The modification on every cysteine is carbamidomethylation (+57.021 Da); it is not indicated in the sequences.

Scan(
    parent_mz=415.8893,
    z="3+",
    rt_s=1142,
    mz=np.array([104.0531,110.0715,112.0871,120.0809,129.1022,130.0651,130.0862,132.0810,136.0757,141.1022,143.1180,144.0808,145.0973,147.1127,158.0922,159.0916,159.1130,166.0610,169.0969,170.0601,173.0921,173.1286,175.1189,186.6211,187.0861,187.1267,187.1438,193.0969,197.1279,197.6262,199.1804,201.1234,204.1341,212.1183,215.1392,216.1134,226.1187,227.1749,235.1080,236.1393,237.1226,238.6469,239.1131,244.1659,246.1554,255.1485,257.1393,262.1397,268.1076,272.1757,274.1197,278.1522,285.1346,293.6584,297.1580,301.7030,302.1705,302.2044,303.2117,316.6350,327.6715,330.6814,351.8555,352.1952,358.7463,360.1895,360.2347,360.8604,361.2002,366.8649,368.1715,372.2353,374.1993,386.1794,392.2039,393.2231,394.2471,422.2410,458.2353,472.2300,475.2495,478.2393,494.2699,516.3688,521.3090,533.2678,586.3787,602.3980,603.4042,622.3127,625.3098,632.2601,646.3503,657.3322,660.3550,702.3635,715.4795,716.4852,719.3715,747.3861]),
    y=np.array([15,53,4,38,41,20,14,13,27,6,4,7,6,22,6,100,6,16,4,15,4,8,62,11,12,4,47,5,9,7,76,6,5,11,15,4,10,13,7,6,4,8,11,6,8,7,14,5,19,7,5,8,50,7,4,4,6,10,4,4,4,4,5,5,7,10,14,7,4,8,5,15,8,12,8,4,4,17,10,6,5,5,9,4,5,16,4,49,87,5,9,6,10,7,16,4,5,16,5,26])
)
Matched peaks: -
Proposed sequence: no confident match
Measured neutral mass: 1244.646 Da

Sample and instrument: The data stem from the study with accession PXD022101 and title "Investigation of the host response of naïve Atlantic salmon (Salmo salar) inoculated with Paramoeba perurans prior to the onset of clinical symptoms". The sample derives from Salmo salar. Recorded for this sample: material: blood serum. Digestion protease: trypsin. Instrument = Q Exactive; fragmentation = HCD.